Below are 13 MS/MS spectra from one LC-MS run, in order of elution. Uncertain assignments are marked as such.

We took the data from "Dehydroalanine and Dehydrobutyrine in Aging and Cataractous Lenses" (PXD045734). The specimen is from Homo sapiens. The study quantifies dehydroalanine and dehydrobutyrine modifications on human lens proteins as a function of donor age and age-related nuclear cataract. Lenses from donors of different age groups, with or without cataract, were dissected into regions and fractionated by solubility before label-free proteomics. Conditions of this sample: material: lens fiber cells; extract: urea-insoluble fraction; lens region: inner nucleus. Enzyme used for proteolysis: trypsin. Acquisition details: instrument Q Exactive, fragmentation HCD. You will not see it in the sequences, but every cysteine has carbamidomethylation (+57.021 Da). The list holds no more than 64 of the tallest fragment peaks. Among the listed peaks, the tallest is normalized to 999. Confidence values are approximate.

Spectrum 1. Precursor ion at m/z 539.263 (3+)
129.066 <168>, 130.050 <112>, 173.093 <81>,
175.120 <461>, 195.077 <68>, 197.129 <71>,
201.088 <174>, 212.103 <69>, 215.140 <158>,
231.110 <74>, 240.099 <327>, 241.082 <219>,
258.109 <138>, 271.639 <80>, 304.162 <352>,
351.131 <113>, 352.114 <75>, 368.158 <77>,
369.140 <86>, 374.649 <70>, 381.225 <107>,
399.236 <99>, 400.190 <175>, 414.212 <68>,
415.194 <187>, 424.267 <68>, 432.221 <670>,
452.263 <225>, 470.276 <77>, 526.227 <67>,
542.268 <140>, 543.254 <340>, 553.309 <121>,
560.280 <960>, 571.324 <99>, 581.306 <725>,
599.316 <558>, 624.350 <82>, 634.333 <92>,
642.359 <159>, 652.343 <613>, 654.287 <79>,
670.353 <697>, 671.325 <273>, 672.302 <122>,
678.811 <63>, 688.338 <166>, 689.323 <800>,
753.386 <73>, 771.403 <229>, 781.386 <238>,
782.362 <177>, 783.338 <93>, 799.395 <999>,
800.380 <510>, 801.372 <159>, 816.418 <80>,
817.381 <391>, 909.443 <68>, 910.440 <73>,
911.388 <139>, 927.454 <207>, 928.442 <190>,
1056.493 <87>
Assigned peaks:
- y1+, 175.120
- y2+, 304.162
- y3+, 432.221
- y4+, 560.280
- y5+, 689.323
- y6+, 817.381
- b3+, 399.236
- b4+, 470.276
- b5+, 599.316
- b6+, 670.353
- b7+, 799.395
- b8+, 927.454
- b9+, 1056.493
- y3-H2O+, 414.212
- y3-NH3+, 415.194
- y4-H2O+, 542.268
- y4-NH3+, 543.254
- y4-H2O++, 271.639
- y5-NH3+, 672.302
- y6-H2O++, 400.190
- y11-NH3++, 678.811
- b3-H2O+, 381.225
- b4-H2O+, 452.263
- b5-H2O+, 581.306
- b6-H2O+, 652.343
- b7-H2O+, 781.386
- b7-NH3+, 782.362
- b8-H2O+, 909.443
- a2+, 215.140
- a5+, 571.324
- a6+, 642.359
- a7+, 771.403
- internal AE-CO, 173.093
- internal AE, 201.088
- internal EQ-H2O, 240.099
- internal EQ, 258.109
- b8-H2O+ isotope, 910.440
Putative peptide: EIRAEAEQQ[Deamidated]QQER
Confidence: good

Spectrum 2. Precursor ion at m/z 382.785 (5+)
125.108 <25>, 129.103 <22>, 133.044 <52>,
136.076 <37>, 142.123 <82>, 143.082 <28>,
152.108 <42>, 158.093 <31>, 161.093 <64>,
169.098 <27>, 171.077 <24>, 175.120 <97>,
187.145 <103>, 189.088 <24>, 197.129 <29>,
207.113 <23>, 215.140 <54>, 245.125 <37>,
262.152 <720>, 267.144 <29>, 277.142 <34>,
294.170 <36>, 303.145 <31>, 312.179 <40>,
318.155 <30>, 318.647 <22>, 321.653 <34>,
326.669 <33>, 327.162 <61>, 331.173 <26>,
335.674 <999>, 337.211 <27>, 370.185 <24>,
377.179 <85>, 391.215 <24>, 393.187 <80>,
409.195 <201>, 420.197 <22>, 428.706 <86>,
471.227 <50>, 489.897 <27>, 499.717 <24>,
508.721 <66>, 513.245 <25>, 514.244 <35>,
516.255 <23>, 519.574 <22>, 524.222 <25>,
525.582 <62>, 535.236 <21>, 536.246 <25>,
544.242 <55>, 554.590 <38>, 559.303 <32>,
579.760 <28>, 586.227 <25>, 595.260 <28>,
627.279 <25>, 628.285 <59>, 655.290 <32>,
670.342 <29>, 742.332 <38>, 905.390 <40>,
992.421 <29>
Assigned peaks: none made
Putative peptide: no confident match

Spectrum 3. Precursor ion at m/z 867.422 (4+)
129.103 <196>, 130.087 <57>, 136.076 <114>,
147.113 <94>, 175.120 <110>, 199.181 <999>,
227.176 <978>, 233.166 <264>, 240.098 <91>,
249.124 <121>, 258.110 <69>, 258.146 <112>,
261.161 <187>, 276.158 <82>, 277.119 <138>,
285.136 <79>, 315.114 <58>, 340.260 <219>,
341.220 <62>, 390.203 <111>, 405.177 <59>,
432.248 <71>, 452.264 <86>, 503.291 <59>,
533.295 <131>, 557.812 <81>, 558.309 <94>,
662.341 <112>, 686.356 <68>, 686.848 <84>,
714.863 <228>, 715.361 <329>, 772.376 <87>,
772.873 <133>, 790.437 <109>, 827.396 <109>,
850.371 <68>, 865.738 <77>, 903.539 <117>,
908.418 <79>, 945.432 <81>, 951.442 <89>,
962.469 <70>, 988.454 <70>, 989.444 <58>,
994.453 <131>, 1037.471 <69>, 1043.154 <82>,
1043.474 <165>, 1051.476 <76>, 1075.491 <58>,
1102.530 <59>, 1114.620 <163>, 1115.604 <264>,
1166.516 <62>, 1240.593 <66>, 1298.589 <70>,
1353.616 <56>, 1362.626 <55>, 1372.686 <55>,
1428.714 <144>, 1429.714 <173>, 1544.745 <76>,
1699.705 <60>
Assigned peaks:
- y1+, 147.113
- y2+, 276.158
- y4+, 432.248
- y5+, 533.295
- y6+, 662.341
- y7+, 790.437
- y8++, 452.264
- y10+, 1115.604
- y10++, 558.309
- y12+, 1372.686
- y12++, 686.848
- y13+, 1429.714
- y13++, 715.361
- y14+, 1544.745
- y14++, 772.873
- y17++, 962.469
- y22++, 1240.593
- y22+++, 827.396
- y24+++, 908.418
- y27+++, 1043.154
- b2+, 227.176
- b3+, 340.260
- b13++, 772.376
- y1-H2O+, 129.103
- y1-NH3+, 130.087
- y2-H2O+, 258.146
- y24-NH3++, 1353.616
- a2+, 199.181
- internal IF-CO, 233.166
- internal EQ-H2O, 240.098
- internal FE-CO, 249.124
- internal EQ, 258.110
- internal IF, 261.161
- internal FE, 277.119
- internal GPC, 315.114
- internal IFE, 390.203
- internal IIFE, 503.291
Putative peptide: IIIFEQENFQGHSHELN[Deamidated]GPCPN[Deamidated]LKETGVEK
Confidence: tentative
Close rivals: IIIFEQENFQ[Deamidated]GHSHELN[Deamidated]GPCPNLKETGVEK (speculative); IIIFEQENFQ[Deamidated]GHSHELNGPCPN[Deamidated]LKETGVEK (speculative); IIIFEQEN[Deamidated]FQGHSHELN[Deamidated]GPCPNLKETGVEK (speculative)
The peaks do not settle the modification site.

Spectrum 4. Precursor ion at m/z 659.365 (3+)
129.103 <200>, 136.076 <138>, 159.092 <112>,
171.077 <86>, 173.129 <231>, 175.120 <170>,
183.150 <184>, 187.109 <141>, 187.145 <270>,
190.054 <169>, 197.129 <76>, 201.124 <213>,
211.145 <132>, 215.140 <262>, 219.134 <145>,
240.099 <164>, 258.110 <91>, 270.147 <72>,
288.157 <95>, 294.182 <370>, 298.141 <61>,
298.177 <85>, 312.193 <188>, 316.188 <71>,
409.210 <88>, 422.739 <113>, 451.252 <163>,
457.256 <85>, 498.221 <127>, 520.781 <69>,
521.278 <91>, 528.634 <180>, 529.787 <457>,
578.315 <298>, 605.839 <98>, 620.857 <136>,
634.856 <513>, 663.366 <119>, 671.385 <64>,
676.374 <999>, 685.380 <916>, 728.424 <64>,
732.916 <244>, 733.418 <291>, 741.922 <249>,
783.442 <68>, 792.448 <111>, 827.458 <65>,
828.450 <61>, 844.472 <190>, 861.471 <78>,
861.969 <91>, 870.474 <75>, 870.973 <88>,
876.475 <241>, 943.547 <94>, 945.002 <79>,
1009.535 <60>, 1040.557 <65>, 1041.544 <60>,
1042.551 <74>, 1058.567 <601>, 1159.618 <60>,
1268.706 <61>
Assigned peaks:
- y1-H2O+, 129.103
Putative peptide: KQHLVEVRSMAN[Deamidated]PPAAVK
Confidence: speculative
Close rivals: KQ[Deamidated]HLVEVRSMANPPAAVK (speculative)

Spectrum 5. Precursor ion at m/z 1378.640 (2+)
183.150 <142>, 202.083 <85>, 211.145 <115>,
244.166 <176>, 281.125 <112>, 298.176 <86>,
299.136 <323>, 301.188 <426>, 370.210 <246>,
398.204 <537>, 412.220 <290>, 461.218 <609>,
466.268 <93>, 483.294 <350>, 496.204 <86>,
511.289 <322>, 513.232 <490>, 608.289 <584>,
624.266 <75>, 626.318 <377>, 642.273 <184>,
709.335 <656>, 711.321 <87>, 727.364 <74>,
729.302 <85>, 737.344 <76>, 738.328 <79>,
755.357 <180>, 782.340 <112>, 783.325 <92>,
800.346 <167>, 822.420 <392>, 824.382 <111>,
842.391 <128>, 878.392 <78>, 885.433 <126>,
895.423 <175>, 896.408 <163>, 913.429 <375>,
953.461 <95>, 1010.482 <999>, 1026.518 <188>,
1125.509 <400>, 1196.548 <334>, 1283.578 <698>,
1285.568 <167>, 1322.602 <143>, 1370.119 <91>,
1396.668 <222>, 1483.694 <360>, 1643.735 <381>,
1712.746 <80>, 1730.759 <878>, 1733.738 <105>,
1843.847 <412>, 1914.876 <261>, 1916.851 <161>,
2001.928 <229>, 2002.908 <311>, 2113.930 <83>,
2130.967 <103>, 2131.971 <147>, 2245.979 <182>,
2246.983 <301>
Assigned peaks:
- y2+, 244.166
- y3+, 301.188
- y4+, 461.218
- y5+, 608.289
- y6+, 709.335
- y7+, 822.420
- y8+, 953.461
- y9+, 1010.482
- y10+, 1125.509
- y11+, 1196.548
- y12+, 1283.578
- y13+, 1396.668
- y14+, 1483.694
- y15+, 1643.735
- y16+, 1730.759
- y17+, 1843.847
- y18+, 1914.876
- y19+, 2001.928
- y20+, 2130.967
- y21+, 2245.979
- b2+, 211.145
- b3+, 298.176
- b4+, 412.220
- b5+, 511.289
- b6+, 626.318
- b7+, 755.357
- b8+, 842.391
- b9+, 913.429
- b10+, 1026.518
- y16-H2O+, 1712.746
- y20-NH3+, 2113.930
- b7-H2O+, 737.344
- b7-NH3+, 738.328
- b8-H2O+, 824.382
- b9-H2O+, 895.423
- b9-NH3+, 896.408
- b19-H2O+, 1916.851
- b21-NH3+, 2131.971
- a2+, 183.150
- a5+, 483.294
- a7+, 727.364
- a9+, 885.433
- precursor-NH3++, 1370.119
- internal SN, 202.083
- internal PSN-H2O, 281.125
- internal PSN, 299.136
- internal PSNV, 398.204
- internal PSNVD, 513.232
- internal PSNVDQ[Deamidated], 642.273
- y21+ isotope, 2246.983
Putative peptide: LPSNVDQ[Deamidated]SALSCSLSADGMLTFCGPK
Confidence: firm

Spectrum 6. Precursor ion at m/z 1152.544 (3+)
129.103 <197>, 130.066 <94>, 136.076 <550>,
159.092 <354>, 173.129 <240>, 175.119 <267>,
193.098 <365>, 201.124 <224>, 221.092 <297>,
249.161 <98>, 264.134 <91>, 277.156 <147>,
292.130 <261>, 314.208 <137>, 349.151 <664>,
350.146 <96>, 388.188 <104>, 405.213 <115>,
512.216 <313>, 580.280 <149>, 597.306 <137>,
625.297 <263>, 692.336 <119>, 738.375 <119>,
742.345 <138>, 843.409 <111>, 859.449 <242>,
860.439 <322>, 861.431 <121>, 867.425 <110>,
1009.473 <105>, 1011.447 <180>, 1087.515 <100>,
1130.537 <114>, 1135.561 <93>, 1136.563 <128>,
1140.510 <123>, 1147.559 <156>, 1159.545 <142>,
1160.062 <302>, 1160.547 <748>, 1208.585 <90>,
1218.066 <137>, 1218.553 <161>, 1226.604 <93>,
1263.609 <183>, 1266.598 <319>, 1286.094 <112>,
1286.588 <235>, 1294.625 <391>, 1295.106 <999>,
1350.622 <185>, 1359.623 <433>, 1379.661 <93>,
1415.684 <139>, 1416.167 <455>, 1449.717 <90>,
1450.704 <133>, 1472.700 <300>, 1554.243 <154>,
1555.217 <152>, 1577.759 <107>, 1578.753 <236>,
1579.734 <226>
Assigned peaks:
- y1+, 175.119
- y7+, 860.439
- y9+, 1135.561
- y11+, 1263.609
- y12+, 1449.717
- y13+, 1578.753
- y18++, 1160.547
- y19++, 1218.066
- y21++, 1295.106
- y22++, 1359.623
- y23++, 1416.167
- y24++, 1472.700
- y25++, 1554.243
- b2+, 221.092
- b3+, 349.151
- b4+, 512.216
- b5+, 625.297
- b6+, 738.375
- b7+, 867.425
- y7-NH3+, 843.409
- y21-H2O++, 1286.094
- y21-NH3++, 1286.588
- y22-H2O++, 1350.622
- a2+, 193.098
- a5+, 597.306
- internal SL-CO, 173.129
- internal SL, 201.124
- internal YL-CO, 249.161
- internal YQ-CO, 264.134
- internal YL, 277.156
- internal YQ, 292.130
- internal QYL, 405.213
- immonium Y, 136.076
- immonium W, 159.092
- y9+ isotope, 1136.563
Putative peptide: GYQYLLEPGDFRHWN[Deamidated]EWGAFQPQMQ[Deamidated]SLR
Confidence: tentative
Close rivals: GYQYLLEPGDFRHWN[Deamidated]EWGAFQPQ[Deamidated]MQSLR (tentative)
The peaks do not settle the modification site.

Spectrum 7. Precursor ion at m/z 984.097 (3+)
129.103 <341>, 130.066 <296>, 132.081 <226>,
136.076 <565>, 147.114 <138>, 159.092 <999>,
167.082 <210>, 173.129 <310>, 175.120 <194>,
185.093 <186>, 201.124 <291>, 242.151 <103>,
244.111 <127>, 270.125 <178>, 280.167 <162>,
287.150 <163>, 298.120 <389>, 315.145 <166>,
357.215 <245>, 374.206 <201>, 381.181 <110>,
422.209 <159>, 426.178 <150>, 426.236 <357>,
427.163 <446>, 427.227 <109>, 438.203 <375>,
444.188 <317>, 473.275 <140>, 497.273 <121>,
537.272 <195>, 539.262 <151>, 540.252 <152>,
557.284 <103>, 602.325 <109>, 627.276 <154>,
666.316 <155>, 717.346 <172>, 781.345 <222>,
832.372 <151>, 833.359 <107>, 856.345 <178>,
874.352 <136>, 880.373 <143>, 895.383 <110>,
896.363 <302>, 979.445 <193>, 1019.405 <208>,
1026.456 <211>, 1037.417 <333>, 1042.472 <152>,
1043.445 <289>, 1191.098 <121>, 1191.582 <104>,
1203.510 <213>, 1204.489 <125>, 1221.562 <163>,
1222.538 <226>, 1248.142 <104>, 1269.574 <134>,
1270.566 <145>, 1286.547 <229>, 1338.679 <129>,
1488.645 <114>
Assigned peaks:
- y1+, 147.114
- y3+, 381.181
- y4+, 438.203
- y5+, 537.272
- y6+, 666.316
- y7+, 781.345
- y8+, 896.363
- y9+, 1043.445
- y11+, 1286.547
- b2+, 315.145
- b3+, 444.188
- b7+, 874.352
- b8+, 1037.417
- y1-H2O+, 129.103
- y4-CH4SO+, 374.206
- y5-CH4SO+, 473.275
- y7-CH4SO+, 717.346
- y8-CH4SO+, 832.372
- y9-CH4SO+, 979.445
- y11-CH4SO+, 1222.538
- b2-NH3+, 298.120
- b3-H2O+, 426.178
- b3-NH3+, 427.163
- b4-H2O+, 539.262
- b4-NH3+, 540.252
- b5-NH3+, 627.276
- b7-H2O+, 856.345
- b8-H2O+, 1019.405
- b10-H2O+, 1203.510
- b10-NH3+, 1204.489
- a2+, 287.150
- internal PS-H2O, 167.082
- internal IS-CO, 173.129
- internal PS, 185.093
- internal IS, 201.124
- internal LQ, 242.151
- internal PSLQ, 426.236
- internal PSLQA, 497.273
- immonium Y, 136.076
- immonium W, 159.092
Putative peptide: QWEISDDYPSLQAMGWFN[Deamidated]N[Deamidated]EVGSM[Oxidation]K
Confidence: good

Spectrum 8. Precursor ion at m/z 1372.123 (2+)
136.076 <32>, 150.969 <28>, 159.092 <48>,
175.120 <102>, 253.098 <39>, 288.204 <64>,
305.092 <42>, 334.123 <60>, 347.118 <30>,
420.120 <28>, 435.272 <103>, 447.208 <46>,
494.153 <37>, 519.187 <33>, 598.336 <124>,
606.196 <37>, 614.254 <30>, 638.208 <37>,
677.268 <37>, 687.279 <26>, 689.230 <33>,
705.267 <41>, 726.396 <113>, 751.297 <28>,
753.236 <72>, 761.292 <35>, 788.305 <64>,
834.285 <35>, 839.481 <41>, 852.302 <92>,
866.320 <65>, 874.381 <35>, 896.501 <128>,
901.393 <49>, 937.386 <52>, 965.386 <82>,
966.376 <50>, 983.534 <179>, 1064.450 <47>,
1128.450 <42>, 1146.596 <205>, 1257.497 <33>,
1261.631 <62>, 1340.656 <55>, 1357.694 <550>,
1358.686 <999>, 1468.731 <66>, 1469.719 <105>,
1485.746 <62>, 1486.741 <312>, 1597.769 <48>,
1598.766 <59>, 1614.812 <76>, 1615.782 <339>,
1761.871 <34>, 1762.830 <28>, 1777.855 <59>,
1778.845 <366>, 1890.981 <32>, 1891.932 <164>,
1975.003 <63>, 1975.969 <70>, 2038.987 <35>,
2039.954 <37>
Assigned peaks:
- y1+, 175.120
- y2+, 288.204
- y3+, 435.272
- y4+, 598.336
- y5+, 726.396
- y6+, 839.481
- y7+, 896.501
- y8+, 983.534
- y9+, 1146.596
- y10+, 1261.631
- y11+, 1358.686
- y12+, 1486.741
- y13+, 1615.782
- y14+, 1778.845
- y15+, 1891.932
- b5+, 519.187
- b6+, 705.267
- b7+, 852.302
- b8+, 965.386
- b9+, 1128.450
- b10+, 1257.497
- y11-H2O+, 1340.656
- y12-H2O+, 1468.731
- y12-NH3+, 1469.719
- y13-H2O+, 1597.769
- y13-NH3+, 1598.766
- b7-CH4SO+, 788.305
- b7-H2O+, 834.285
- b8-CH4SO+, 901.393
- b9-CH4SO+, 1064.450
- internal SGC, 305.092
- internal WM[Oxidation], 334.123
- internal CW, 347.118
- internal DSGC, 420.120
- internal WM[Oxidation]L, 447.208
- internal CWM[Oxidation], 494.153
- immonium Y, 136.076
- immonium W, 159.092
Putative peptide: VDSGCWM[Oxidation]LYEQPN[Deamidated]YSGLQYFLR
Confidence: good

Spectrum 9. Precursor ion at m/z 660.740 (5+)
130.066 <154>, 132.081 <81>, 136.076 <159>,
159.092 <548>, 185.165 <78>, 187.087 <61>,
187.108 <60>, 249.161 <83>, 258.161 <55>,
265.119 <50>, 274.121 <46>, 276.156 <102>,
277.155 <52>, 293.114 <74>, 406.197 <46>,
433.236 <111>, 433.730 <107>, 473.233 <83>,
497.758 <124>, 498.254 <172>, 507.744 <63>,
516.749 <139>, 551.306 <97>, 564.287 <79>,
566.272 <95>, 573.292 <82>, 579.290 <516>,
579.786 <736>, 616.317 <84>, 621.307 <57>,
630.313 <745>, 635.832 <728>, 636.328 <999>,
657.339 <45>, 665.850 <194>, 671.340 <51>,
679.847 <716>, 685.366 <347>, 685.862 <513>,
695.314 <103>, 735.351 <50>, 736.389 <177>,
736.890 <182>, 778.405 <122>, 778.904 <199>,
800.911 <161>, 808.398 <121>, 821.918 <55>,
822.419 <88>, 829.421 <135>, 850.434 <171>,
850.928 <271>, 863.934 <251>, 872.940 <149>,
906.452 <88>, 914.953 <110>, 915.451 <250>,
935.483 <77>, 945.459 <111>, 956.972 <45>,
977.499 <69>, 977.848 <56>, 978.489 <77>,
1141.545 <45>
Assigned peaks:
- y4+, 551.306
- y4++, 276.156
- y7++, 433.236
- y8++, 497.758
- y9++, 579.290
- y10++, 635.832
- y11++, 685.366
- y12++, 778.405
- y13++, 821.918
- y14++, 850.434
- y15++, 914.953
- b4+, 566.272
- b5+, 695.314
- b6+, 808.398
- b7+, 945.459
- b7++, 473.233
- b8++, 516.749
- b9++, 573.292
- b10++, 630.313
- b11++, 679.847
- b12++, 736.389
- b13++, 800.911
- b14++, 829.421
- b15++, 872.940
- y6-NH3+, 735.351
- b8-H2O++, 507.744
- b9-H2O++, 564.287
- b10-H2O++, 621.307
- b11-NH3++, 671.340
- b15-H2O++, 863.934
- b16-H2O++, 956.972
- precursor-NH3^5, 657.339
- internal LY-CO, 249.161
- internal YE-CO, 265.119
- internal SW, 274.121
- internal LY, 277.155
- internal YE, 293.114
- internal LYE, 406.197
- immonium Y, 136.076
- immonium W, 159.092
- y10++ isotope, 636.328
- y11++ isotope, 685.862
- b12++ isotope, 736.890
- y12++ isotope, 778.904
- y13++ isotope, 822.419
- y14++ isotope, 850.928
Putative peptide: FRFN[Deamidated]EIHSLNVLEGSWVLYELSNYRGR
Confidence: good

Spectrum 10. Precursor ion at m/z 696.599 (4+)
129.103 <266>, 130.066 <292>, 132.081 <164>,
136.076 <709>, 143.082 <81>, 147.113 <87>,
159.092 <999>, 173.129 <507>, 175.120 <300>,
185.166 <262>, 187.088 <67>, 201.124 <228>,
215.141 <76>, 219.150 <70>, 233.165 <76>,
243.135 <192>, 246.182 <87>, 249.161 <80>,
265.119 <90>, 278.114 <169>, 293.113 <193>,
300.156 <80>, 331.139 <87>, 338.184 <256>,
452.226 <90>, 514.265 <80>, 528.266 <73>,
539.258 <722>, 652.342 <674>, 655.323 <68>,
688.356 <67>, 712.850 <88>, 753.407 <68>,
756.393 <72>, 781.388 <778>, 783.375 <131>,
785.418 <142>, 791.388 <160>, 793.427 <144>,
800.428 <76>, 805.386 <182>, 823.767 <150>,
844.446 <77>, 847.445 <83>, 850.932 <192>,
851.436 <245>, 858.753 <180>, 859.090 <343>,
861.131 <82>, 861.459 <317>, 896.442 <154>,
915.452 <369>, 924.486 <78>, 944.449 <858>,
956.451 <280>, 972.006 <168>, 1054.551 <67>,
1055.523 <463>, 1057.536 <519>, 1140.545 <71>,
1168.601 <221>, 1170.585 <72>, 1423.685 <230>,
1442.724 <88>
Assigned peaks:
- y1+, 175.120
- y2+, 338.184
- y3+, 452.226
- y4+, 539.258
- y5+, 652.342
- y6+, 781.388
- y7+, 944.449
- y8+, 1057.536
- b8+, 956.451
- b9+, 1055.523
- b9++, 528.266
- b10+, 1168.601
- b13-H2O+, 1423.685
- b14-H2O++, 805.386
- internal SL-CO, 173.129
- internal SL, 201.124
- internal EI-CO, 215.141
- internal EI, 243.135
- internal YE-CO, 265.119
- internal NY, 278.114
- internal YE, 293.113
- internal LEG, 300.156
- internal GSW, 331.139
- immonium Y, 136.076
- immonium W, 159.092
Putative peptide: FN[Deamidated]EIHSLNVLEGSWVLYELSNYR
Confidence: fair
Close rivals: FNEIHSLN[Deamidated]VLEGSWVLYELSNYR (speculative)
The peaks do not settle the modification site.

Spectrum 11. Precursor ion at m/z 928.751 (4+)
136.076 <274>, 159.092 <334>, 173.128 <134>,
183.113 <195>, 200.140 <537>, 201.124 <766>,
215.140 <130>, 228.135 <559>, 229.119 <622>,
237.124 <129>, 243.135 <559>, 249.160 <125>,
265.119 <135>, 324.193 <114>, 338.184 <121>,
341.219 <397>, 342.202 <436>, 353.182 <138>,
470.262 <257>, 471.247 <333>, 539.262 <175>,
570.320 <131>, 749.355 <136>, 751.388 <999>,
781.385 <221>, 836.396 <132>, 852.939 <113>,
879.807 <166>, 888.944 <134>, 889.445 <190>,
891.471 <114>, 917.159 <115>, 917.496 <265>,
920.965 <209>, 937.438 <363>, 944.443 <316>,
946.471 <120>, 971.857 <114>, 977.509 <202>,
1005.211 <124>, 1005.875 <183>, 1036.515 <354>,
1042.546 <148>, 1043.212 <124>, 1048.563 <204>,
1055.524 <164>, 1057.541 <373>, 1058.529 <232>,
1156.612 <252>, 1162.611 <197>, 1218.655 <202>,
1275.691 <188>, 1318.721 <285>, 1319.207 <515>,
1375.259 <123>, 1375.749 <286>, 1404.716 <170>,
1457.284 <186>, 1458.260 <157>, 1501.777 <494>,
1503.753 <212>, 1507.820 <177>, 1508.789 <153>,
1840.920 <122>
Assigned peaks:
- y6+, 749.355
- y7+, 836.396
- y8+, 937.438
- y9+, 1036.515
- y13+, 1404.716
- y14+, 1501.777
- y14++, 751.388
- y17+, 1840.920
- y17++, 920.965
- y18++, 977.509
- y22++, 1218.655
- y24++, 1318.721
- y25++, 1375.259
- y25+++, 917.159
- y27+++, 1005.211
- b2+, 229.119
- b3+, 342.202
- b4+, 471.247
- b5+, 570.320
- b10+, 1162.611
- b11+, 1275.691
- b3-H2O+, 324.193
- b9-H2O+, 1057.541
- b9-NH3+, 1058.529
- a2+, 201.124
- internal VQ-CO, 200.140
- internal LE-CO, 215.140
- internal VQ, 228.135
- internal TY-CO, 237.124
- internal LE, 243.135
- internal TY, 265.119
- internal PPAS, 353.182
- internal LEVQ, 470.262
- immonium Y, 136.076
- y25+++ isotope, 917.496
- y25++ isotope, 1375.749
Putative peptide: N[Deamidated]LLEVQTYISILQQIIHTTPPASIVTSGMREEK via the M+1 peak
Confidence: tentative
Close rivals: NLLEVQTYISILQ[Deamidated]QIIHTTPPASIVTSGMREEK via the M+1 peak (tentative)

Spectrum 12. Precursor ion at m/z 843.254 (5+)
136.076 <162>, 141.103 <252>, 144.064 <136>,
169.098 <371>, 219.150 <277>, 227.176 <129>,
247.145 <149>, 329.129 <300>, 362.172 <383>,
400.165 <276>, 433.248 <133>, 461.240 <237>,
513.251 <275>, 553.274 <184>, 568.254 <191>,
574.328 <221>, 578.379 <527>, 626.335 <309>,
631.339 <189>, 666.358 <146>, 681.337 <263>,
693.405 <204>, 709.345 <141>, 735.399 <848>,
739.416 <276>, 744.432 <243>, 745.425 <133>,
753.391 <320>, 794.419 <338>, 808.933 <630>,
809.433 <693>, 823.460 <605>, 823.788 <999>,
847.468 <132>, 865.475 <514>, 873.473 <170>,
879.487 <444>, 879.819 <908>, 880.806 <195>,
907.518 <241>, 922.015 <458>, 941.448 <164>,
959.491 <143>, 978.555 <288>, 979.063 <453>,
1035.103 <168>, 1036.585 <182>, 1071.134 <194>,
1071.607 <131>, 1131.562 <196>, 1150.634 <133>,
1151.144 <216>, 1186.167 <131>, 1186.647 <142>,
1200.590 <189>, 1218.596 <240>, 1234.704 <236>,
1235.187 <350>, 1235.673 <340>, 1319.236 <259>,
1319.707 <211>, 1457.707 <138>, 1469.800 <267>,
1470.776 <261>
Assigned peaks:
- y4+, 578.379
- y5+, 693.405
- y12+, 1469.800
- y12++, 735.399
- y13++, 808.933
- y14++, 865.475
- y15++, 922.015
- y16++, 978.555
- y17++, 1035.103
- y19++, 1150.634
- y20++, 1186.167
- y21+++, 823.460
- y23+++, 879.487
- b2+, 247.145
- b3+, 362.172
- b4+, 461.240
- b5+, 574.328
- b7+, 744.432
- b8+, 873.473
- b10+, 1131.562
- b11+, 1218.596
- b11-H2O+, 1200.590
- b14-H2O+, 1457.707
- a2+, 219.150
- a4+, 433.248
- internal PA-CO, 141.103
- internal PA, 169.098
- internal LL, 227.176
- internal PAC, 329.129
- internal APAC, 400.165
- internal PACAL, 513.251
- internal PAPACA, 568.254
- internal PACALL, 626.335
- y13++ isotope, 809.433
- y21+++ isotope, 823.788
- y23+++ isotope, 879.819
- y16++ isotope, 979.063
- y19++ isotope, 1151.144
Putative peptide: FVDVLGLEEESLGSVPAPACALLLLFPLTAQHEN[Deamidated]FRKK via the M+2 peak
Confidence: good

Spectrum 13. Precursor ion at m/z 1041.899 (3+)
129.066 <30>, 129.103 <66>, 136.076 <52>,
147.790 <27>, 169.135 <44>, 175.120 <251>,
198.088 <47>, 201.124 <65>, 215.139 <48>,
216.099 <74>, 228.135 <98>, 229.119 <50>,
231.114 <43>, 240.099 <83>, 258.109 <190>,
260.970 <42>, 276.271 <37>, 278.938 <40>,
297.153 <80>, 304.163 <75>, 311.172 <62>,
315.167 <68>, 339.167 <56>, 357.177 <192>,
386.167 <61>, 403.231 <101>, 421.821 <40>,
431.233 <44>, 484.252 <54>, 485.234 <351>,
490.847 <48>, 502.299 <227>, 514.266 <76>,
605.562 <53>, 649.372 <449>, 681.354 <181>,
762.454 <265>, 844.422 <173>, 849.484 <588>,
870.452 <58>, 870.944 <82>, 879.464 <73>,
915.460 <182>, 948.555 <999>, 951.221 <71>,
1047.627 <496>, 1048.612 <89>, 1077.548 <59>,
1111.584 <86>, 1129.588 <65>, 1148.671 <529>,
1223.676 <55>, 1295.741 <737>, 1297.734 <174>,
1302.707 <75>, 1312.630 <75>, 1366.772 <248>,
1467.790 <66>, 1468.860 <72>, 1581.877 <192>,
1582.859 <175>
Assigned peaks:
- y1+, 175.120
- y2+, 304.163
- y3+, 403.231
- y4+, 502.299
- y5+, 649.372
- y6+, 762.454
- y7+, 849.484
- y8+, 948.555
- y9+, 1047.627
- y10+, 1148.671
- y11+, 1295.741
- y12+, 1366.772
- y14+, 1581.877
- b2+, 129.066
- b3+, 228.135
- b4+, 357.177
- b5+, 485.234
- b7+, 681.354
- b8+, 844.422
- b9+, 915.460
- b11+, 1129.588
- b4-H2O+, 339.167
- b11-H2O+, 1111.584
- internal NT-H2O, 198.088
- internal TV, 201.124
- internal TI, 215.139
- internal NT, 216.099
- internal VQ[Deamidated], 229.119
- internal Q[Deamidated]Q, 258.109
- internal VNT, 315.167
- internal PVYA, 431.233
- immonium Y, 136.076
Putative peptide: AGVQ[Deamidated]QPVYATIGSGIVNTAFTVVSLFVVER
Confidence: good